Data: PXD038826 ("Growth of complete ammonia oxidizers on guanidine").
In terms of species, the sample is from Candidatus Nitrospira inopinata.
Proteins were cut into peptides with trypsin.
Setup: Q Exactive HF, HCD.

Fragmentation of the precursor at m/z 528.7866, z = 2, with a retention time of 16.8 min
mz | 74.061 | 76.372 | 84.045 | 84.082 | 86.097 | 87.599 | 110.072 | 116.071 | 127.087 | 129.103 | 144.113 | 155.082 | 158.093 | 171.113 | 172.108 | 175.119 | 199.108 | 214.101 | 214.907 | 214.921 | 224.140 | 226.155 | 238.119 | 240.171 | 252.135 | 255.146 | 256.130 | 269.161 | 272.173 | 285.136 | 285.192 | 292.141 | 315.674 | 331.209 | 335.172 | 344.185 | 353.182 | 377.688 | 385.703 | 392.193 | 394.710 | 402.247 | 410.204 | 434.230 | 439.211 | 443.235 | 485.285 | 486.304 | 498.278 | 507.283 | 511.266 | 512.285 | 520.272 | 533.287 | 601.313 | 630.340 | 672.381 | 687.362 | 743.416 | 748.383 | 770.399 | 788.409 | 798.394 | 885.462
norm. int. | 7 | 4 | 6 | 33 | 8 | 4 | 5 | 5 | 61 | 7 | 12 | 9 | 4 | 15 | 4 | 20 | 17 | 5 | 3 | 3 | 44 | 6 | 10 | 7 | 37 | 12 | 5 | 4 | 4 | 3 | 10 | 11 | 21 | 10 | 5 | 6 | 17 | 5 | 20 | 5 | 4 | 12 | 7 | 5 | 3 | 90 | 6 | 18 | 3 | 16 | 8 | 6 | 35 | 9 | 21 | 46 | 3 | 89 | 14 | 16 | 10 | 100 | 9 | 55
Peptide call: K(+43.01)PTGPMAGVR
ID confidence: 60%
Runners-up: (+43.01)-KPTGPMAGVR [30%]
Positional isomers that this scan does not fully resolve.
From protein: Uncharacterized protein (NITINOP_1301, A0A0S4KV62)
Protein positions: 90-99
Precursor neutral mass: 1055.559 Da
Marked peaks for the first candidate:
mz,ion
788.409,y(8)
443.235,y(9)^2+
687.362,y(7)
127.087,int(GP-28)
885.462,y(9)
630.340,y(6)
252.135,b(2)-17
520.272,precursor-17^2+
315.674,y(6)^2+
175.119,y(1)
385.703,y(8)-18^2+
353.182,b(3)-17
199.108,int(PT)
171.113,int(PT-28)
144.113,a(1)
402.247,y(4)
331.209,y(3)
770.399,y(8)-18
238.119,int(PTG-18)
155.082,int(GP)
533.287,y(5)
410.204,b(4)-17
74.061,immonium T
344.185,y(7)^2+
256.130,int(PTG)
434.230,y(9)-18^2+
392.193,b(8)^2+
394.710,y(8)^2+
158.093,y(1)-17
269.161,b(2)